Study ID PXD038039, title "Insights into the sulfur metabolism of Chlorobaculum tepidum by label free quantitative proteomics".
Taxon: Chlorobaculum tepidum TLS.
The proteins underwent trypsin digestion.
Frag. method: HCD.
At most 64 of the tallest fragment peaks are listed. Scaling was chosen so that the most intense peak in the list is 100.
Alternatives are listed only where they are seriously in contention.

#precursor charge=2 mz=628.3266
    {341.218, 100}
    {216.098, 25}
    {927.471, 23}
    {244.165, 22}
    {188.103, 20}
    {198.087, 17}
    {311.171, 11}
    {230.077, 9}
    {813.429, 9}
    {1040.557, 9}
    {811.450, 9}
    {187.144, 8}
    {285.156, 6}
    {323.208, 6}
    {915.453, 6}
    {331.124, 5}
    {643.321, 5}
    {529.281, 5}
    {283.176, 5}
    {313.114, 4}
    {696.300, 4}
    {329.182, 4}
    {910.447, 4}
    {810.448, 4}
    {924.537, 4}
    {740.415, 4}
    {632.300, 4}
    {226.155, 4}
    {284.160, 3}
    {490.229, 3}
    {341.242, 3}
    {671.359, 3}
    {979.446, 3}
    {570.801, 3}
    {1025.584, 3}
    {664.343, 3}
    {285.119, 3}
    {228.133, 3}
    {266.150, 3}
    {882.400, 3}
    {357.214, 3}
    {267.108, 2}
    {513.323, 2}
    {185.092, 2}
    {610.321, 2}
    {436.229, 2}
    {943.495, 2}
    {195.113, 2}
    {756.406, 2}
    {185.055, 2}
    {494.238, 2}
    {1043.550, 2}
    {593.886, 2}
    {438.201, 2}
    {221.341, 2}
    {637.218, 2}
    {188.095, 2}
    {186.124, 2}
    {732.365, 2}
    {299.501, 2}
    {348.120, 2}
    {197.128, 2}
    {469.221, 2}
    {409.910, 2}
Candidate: NTINGLNGMPPK
Confidence: 99%
Mods: none; Calculated monoisotopic mass: 1254.6391 Da; Matched intensity: 66%; Backbone bonds with an ion: 8 of 11; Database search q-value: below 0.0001; Taxon: Chlorobaculum tepidum; Measured neutral mass: 1254.639 Da; Order not shown by the fragments: N1-T2, G8-M9, P11-K12
Interpreted peaks:
188.103	a2
195.113	PP internal
198.087	b2-H2O
216.098	b2
226.155	y2-H2O
228.133	IN internal
244.165	y2
285.156	ING internal
311.171	b3-H2O
323.208	y3-H2O
329.182	b3
341.218	y3
529.281	y5
643.321	y6
756.406	y7
813.429	y8
910.447	y9-NH3
927.471	y9
1040.557	y10